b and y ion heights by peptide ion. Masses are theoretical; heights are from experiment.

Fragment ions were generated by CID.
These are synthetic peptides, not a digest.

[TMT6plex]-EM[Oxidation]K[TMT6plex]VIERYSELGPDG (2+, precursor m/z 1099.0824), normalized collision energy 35
458.225,"1" y5
674.299,"1" y7
680.905,"2" b7++
762.436,"1" b8++
805.952,"2" b9++
837.362,"1" y8
846.462,"2" y13++
863.506,"2" b3
870.474,"21" b10++
919.980,"7" y14++
927.016,"15" b11++
955.526,"10" b12++
962.575,"1" b4
993.464,"10" y9
1004.053,"2" b13++
1061.566,"100" b14++
1075.659,"1" b5
1122.506,"2" y10
1204.701,"5" b6
1235.590,"2" y11
1334.659,"2" y12

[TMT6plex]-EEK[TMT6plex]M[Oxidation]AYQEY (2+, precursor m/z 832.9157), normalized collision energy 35
359.213,"10" b1
439.182,"3" y3
488.255,"16" b2
496.778,"7" b4++
532.297,"13" b5++
602.246,"2" y4
613.828,"27" b6++
673.283,"1" y5
677.857,"80" b7++
742.379,"100" b8++
845.513,"7" b3
992.549,"5" b4
1063.586,"6" b5
1177.576,"10" y7
1226.649,"10" b6
1306.619,"5" y8
1354.708,"2" b7

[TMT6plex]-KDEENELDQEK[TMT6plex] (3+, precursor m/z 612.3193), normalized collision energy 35
317.192,"7" y3++
358.265,"3" b1
366.192,"5" b4++
374.706,"8" y4++
376.276,"76" y1
423.214,"4" b5++
431.248,"7" y5++
473.292,"4" b2
487.735,"33" b6++
495.769,"5" y6++
505.318,"48" y2
544.277,"73" b7++
552.790,"7" y7++
601.791,"27" b8++
602.335,"57" b3
633.377,"24" y3
665.820,"52" b9++
730.341,"100" b10++
731.377,"43" b4
739.346,"1" y10++
748.404,"39" y4
845.420,"4" b5
861.488,"8" y5
974.463,"7" b6
1087.547,"5" b7
1202.574,"4" b8

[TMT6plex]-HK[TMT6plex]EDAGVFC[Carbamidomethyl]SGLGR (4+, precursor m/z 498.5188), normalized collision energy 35
232.140,"5" y2
245.143,"4" y5++
325.158,"18" y6++
345.224,"9" y3
366.210,"11" b6+++
398.692,"25" y7++
399.233,"77" b7+++
402.246,"23" y4
448.226,"73" y8++
476.737,"2" y9++
484.782,"4" b4++
489.278,"38" y5
501.599,"2" b9+++
520.300,"4" b5++
530.610,"11" b10+++
548.811,"29" b6++
549.617,"27" b11+++
587.312,"14" b12+++
598.345,"100" b7++
606.319,"4" b13+++
649.309,"29" y6
671.880,"59" b8++
751.895,"12" b9++
796.377,"11" y7
823.922,"5" b11++

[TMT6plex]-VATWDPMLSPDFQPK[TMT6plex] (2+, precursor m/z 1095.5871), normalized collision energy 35
329.239,"3" b1
376.276,"3" y1
400.276,"3" b2
473.328,"30" y2
501.323,"8" b3
601.387,"2" y3
687.403,"6" b4
748.456,"21" y4
802.430,"100" b5
863.482,"2" y5
899.482,"1" b6
960.535,"20" y6
1030.523,"6" b7
1047.567,"19" y7
1143.607,"12" b8
1160.651,"4" y8
1230.639,"13" b9
1388.745,"68" y10
1442.719,"13" b11
1503.771,"5" y11
1589.787,"2" b12
1689.851,"3" y12
1717.846,"8" b13
1790.898,"2" y13
1861.936,"2" y14

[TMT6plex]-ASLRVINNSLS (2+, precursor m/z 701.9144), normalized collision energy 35
301.207,"4" b1
378.750,"2" b5++
388.239,"3" b2
435.292,"3" b6++
492.314,"6" b7++
501.323,"6" b3
549.335,"25" b8++
592.851,"100" b9++
647.336,"2" y6
649.393,"81" b10++
657.424,"11" b4
756.493,"3" b5
869.577,"6" b6
902.505,"3" y8
983.620,"5" b7
1015.589,"2" y9
1097.663,"3" b8
1102.621,"7" y10
1184.695,"5" b9

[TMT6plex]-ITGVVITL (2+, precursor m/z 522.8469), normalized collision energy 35
233.150,"50" y2
343.254,"3" b1
346.234,"14" y3
444.302,"6" b2
445.302,"17" y4
501.323,"14" b3
600.392,"11" b4
601.392,"6" y6
699.460,"33" b5
812.544,"100" b6
913.592,"3" b7

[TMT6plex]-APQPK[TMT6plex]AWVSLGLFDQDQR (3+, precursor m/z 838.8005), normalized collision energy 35
273.635,"3" y4++
301.207,"8" b1
303.178,"22" y2
490.818,"3" b5++
526.319,"10" b3
546.263,"17" y4
619.377,"13" b7++
661.290,"2" y5
668.911,"18" b8++
712.427,"11" b9++
768.969,"13" b10++
797.479,"14" b11++
808.358,"4" y6
854.022,"10" b12++
921.442,"3" y7
927.556,"8" b13++
978.464,"11" y8
980.629,"1" b5
985.069,"28" b14++
995.041,"17" y15++
1049.099,"3" b15++
1051.666,"2" b6
1091.548,"4" y9
1106.612,"100" b16++
1107.597,"34" y17++
1170.641,"3" b17++
1178.580,"23" y10
1237.746,"1" b7
1277.648,"5" y11
1336.814,"2" b8
1463.728,"3" y12
1534.765,"2" y13

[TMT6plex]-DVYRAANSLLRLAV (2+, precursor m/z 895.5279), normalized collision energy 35
345.197,"13" b1
444.266,"5" b2
458.309,"2" y4
510.277,"1" b7++
553.793,"3" b8++
571.393,"2" y5
592.367,"2" y11++
610.335,"3" b9++
666.877,"4" b10++
673.899,"10" y12++
684.477,"1" y6
723.433,"100" y13++
744.928,"29" b11++
763.430,"4" b4
771.509,"7" y7
801.470,"7" b12++
834.467,"4" b5
836.988,"81" b13++
885.552,"5" y8
905.504,"2" b6
956.589,"4" y9
1019.547,"3" b7
1027.626,"8" y10
1106.579,"2" b8
1219.663,"1" b9
1332.747,"3" b10
1346.790,"4" y12
1445.859,"4" y13

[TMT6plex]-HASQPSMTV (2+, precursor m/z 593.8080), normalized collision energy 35
219.134,"6" y2
327.182,"2" b4++
350.174,"4" y3
367.229,"4" b1
375.708,"5" b5++
419.224,"15" b6++
437.206,"12" y4
438.266,"6" b2
484.745,"27" b7++
525.298,"10" b3
534.259,"61" y5
535.269,"100" b8++
653.357,"70" b4
662.318,"2" y6
749.350,"2" y7
750.410,"1" b5
820.387,"2" y8
837.442,"7" b6
968.482,"16" b7

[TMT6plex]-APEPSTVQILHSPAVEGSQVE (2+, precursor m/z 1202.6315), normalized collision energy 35
398.260,"1" b2
519.241,"1" y5
527.303,"24" b3
570.270,"2" y11++
624.355,"2" b4
626.812,"1" y12++
648.284,"5" y6
683.354,"1" y13++
701.898,"11" b11++
711.387,"5" b5
745.414,"24" b12++
747.352,"3" y7
793.941,"7" b13++
812.435,"7" b6
818.389,"2" y8
829.459,"17" b14++
847.441,"1" y16++
878.993,"24" b15++
890.957,"2" y17++
911.504,"19" b7
915.442,"43" y9
939.484,"4" y18++
943.515,"54" b16++
972.025,"15" b17++
1002.474,"24" y10
1004.005,"2" y19++
1015.541,"13" b18++
1039.562,"30" b8
1052.531,"10" y20++
1079.571,"72" b19++
1129.105,"100" b20++
1139.533,"35" y11
1152.646,"60" b9
1252.617,"18" y12
1265.730,"64" b10
1365.701,"7" y13
1402.789,"62" b11
1489.821,"62" b12
1493.759,"4" y14
1586.874,"4" b13
1592.828,"3" y15
1657.911,"6" b14
1693.875,"3" y16
1756.979,"8" b15
1877.960,"15" y18
1886.022,"2" b16

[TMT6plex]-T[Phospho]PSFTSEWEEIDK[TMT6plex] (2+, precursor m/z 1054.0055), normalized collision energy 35
376.276,"42" y1
411.184,"41" b1
491.303,"13" y2
524.779,"3" y6++
589.301,"2" y7++
595.269,"2" b3
604.387,"19" y3
632.817,"2" y8++
683.340,"2" y9++
733.429,"20" y4
742.337,"4" b4
756.875,"2" y10++
800.391,"3" y11++
843.385,"2" b5
848.917,"10" y12++
862.472,"9" y5
930.417,"3" b6
1059.460,"2" b7
1177.594,"6" y7
1245.539,"3" b8
1264.626,"13" y8
1365.674,"19" y9
1374.582,"6" b9
1503.624,"5" b10
1512.742,"11" y10
1599.774,"2" y11
1616.708,"6" b11
1696.827,"100" y12
1731.735,"16" b12

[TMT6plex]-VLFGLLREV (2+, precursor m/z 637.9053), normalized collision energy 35
329.239,"53" b1
403.230,"7" y3
442.323,"40" b2
514.845,"70" b7++
516.314,"20" y4
579.366,"73" b8++
589.391,"57" b3
646.413,"20" b4
686.420,"40" y6
759.497,"63" b5
833.488,"53" y7
872.581,"33" b6
946.572,"100" y8

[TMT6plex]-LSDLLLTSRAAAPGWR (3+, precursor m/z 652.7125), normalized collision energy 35
343.254,"11" b1
361.198,"1" y2
418.220,"2" y3
430.286,"7" b2
486.262,"5" y9++
515.273,"28" y4
536.786,"2" y10++
545.313,"100" b3
586.310,"17" y5
593.328,"4" y11++
614.877,"11" b9++
650.395,"3" b10++
657.347,"17" y6
658.397,"30" b4
685.914,"22" b11++
706.412,"67" y13++
721.432,"32" b12++
728.384,"35" y7
763.926,"3" y14++
769.959,"8" b13++
771.481,"46" b5
798.470,"28" b14++
807.442,"20" y15++
884.565,"23" b6
891.509,"27" b15++
985.613,"5" b7
1072.645,"2" b8
1441.858,"2" b12